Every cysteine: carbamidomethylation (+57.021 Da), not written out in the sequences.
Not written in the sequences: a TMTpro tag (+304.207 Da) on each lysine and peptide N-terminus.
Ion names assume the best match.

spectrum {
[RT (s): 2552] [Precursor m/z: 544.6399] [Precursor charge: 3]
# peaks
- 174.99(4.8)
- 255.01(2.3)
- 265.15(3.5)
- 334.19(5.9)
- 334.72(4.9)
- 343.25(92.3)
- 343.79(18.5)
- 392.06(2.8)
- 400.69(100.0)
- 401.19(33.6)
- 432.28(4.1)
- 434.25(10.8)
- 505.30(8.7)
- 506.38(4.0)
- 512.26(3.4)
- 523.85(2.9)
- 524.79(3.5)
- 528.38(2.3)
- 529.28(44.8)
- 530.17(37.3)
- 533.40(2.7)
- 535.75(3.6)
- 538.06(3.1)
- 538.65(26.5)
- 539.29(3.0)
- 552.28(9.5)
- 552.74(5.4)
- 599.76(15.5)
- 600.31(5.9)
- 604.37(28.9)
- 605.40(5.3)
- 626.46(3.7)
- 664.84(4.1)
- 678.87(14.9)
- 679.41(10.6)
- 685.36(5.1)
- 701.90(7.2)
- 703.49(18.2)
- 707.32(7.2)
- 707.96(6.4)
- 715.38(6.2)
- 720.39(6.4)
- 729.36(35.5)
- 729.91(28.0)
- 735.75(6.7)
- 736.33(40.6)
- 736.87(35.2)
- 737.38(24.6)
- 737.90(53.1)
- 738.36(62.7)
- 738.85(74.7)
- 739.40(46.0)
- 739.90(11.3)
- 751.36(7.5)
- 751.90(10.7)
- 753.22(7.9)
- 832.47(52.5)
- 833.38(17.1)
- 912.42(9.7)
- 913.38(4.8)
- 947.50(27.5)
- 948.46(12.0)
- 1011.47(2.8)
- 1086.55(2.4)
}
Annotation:
174.99,y1+
432.28,y4+
529.28,y5+
265.15,y5++
343.25,y6++
400.69,y7++
599.76,y11++
434.25,b1+
505.30,b2+
604.37,b3+
703.49,b4+
832.47,b5+
947.50,b6+
552.28,b7++
678.87,b10++
729.36,b11++
512.26,y5-NH3+
334.19,y6-H2O++
912.42,y8-NH3+
1086.55,b7-NH3+
720.39,b11-H2O++
538.65,precursor-H2O+++
506.38,b2+ M+1
605.40,b3+ M+1
833.38,b5+ M+1
913.38,y8-NH3+ M+1
948.46,b6+ M+1
Putative peptide: EAVVEDRPGVTR
P(correct): 99%
PTMs: only the fixed ones | Elemental formula: C63[13C]7H119N19[15N]2O23 | Calculated monoisotopic mass: 1630.8963 Da | Intensity explained: 49% | Bond coverage: 10 of 11 | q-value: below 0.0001 | Protein match: GTPase Der (der, A0A291Q5A9) | Location: 79-90 | Organism: Streptomyces formicae | Observed mass: 1630.898 Da | Order not fixed by the main ion series: G9-V10

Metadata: The material is from Streptomyces formicae. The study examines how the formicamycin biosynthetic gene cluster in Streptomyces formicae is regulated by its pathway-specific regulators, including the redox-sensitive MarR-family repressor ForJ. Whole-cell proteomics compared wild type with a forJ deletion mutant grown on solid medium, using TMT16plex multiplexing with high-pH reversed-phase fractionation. Enzyme used for proteolysis: trypsin. Run on Orbitrap Eclipse, fragmented with CID. Low-resolution MS/MS; allow 0.5 m/z on fragment masses.